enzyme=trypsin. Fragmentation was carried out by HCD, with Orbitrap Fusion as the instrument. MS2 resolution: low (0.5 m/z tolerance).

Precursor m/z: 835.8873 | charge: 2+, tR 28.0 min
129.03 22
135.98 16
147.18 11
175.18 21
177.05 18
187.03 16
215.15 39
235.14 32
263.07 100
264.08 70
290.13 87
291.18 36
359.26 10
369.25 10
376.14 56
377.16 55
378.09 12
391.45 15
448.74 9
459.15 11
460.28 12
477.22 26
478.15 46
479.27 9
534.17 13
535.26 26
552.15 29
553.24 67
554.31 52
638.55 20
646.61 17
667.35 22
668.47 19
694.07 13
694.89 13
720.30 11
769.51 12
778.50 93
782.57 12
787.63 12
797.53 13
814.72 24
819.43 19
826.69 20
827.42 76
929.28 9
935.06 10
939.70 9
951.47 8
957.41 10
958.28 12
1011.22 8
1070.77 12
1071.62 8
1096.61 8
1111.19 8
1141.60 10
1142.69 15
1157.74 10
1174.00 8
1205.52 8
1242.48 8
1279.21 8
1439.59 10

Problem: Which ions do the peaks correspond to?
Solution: 175.18 -> y1 +R, 369.25 -> y3 +HG, 951.47 -> y8, 778.50 -> y13^2, 215.15 -> b2 +DV, 720.30 -> b6, 1439.59 -> b12, 1205.52 -> y10-NH3, 187.03 -> a2, 826.69 -> prec-H2O^2, 135.98 -> Y immonium

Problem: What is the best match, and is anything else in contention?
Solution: DVSFDRSGFQYHGR (confidence 0.99)

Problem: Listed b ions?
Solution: b2, b6 and b12.

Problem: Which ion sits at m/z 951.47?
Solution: The ion observed at m/z 951.47 is y8. It represents the last 8 residues (SGFQYHGR), charge 1+.

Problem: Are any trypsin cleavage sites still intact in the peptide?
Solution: 1 left uncut: after R6.